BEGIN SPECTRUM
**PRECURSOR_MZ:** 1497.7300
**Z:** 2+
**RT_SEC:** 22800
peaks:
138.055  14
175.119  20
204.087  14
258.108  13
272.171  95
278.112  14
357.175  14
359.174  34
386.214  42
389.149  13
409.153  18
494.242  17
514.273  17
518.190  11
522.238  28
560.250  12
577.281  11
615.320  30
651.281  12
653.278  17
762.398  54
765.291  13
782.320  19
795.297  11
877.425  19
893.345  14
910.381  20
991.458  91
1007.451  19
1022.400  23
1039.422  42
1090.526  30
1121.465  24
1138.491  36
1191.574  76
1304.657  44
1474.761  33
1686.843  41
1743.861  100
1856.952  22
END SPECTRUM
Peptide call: MLNYMEQEVIGPDGIITVNDFTQNPR
Certainty: 90%
Precursor mass error: +6.4 ppm
Explained intensity: 86%
Backbone bonds with an ion: 19 of 25
Protein match: Ropporin-1A (ROPN1, Q9HAT0)
Residues: 183-208
Residues the ladder does not order: M1-N3, P12-D13, G14-I15, N19-F21
Fragment ions: 1743.861: y16 | 272.171: y2 | 991.458: y8 | 1191.574: y10 | 1304.657: y11 | 386.214: y3 | 1039.422: b8 | 1686.843: y15 | 1138.491: b9 | 359.174: b3 | 1474.761: y13 | 615.320: y5 | 1090.526: y9 | 522.238: b4 | 1121.465: b9-NH3 | 1022.400: b8-NH3 | 1856.952: y17 | 175.119: y1 | 910.381: b7 | 782.320: b6 | 409.153: internal NYM | 514.273: y4 | 494.242: a4 | 653.278: b5 | 893.345: b7-NH3 | 278.112: internal NY | 357.175: internal QEV | 389.149: internal MEQ | 258.108: internal EQ | 765.291: b6-NH3 | 518.190: internal MEQE

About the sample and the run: Species of origin: Homo sapiens. Conditions of this sample: material: ejaculated spermatozoa. Enzyme: trypsin. Fragment ions were generated by HCD.